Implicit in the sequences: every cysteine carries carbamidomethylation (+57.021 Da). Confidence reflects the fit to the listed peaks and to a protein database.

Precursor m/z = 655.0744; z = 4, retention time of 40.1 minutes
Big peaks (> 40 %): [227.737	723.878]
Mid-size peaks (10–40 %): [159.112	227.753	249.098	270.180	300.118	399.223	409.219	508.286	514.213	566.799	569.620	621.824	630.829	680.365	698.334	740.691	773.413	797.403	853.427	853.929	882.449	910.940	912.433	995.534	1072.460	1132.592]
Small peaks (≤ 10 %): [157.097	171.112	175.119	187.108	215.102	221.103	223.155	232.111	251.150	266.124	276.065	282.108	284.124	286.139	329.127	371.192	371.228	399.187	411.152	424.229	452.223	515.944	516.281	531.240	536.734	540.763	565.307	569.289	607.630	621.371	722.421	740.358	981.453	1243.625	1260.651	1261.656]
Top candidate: LGVEPSDVDCVSVQHICTIVSFR (confidence 99%)
Mods: only the fixed ones
Theoretical neutral mass: 2616.2676 Da
Explained intensity: 80%
Backbone bonds with an ion: 18 of 22
Annotated peaks: int. GV (157.10), int. VS-CO (159.11), b(2) (171.11), y(1) (175.12), int. VS (187.11), int. DV (215.10), int. HI-CO (223.16), int. HI (251.15), int. QH (266.12), b(3) (270.18), int. DC (276.07), int. PSD-H2O (282.11), int. GVE (286.14), int. PSD (300.12), a(4) (371.23), int. PSDV (399.19), b(4) (399.22), y(3) (409.22), int. SVQH (452.22), y(4) (508.29), int. PSDVD (514.21), y(13)³⁺ (515.94), y(13)³⁺ iso1 (516.28), y(9)²⁺ (566.80), y(14)³⁺ (569.29), y(14)³⁺ iso1 (569.62), y(15)³⁺ (607.63), y(5) (621.37), y(10)-H2O²⁺ (621.82), y(10)²⁺ (630.83), y(11)²⁺ (680.37), b(7) (698.33), y(6) (722.42), y(12)²⁺ (723.88), y(19)³⁺ (740.36), y(19)³⁺ iso1 (740.69), y(13)²⁺ (773.41), b(8) (797.40), y(14)²⁺ (853.43), y(14)²⁺ iso1 (853.93), y(7) (882.45), y(15)²⁺ (910.94), b(9) (912.43), y(8) (995.53), b(10) (1072.46), y(9) (1132.59), y(10)-NH3 (1243.63), y(10) (1260.65), y(10) iso1 (1261.66)

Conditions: Digestion of the proteins employed trypsin. MS/MS fragmentation: HCD.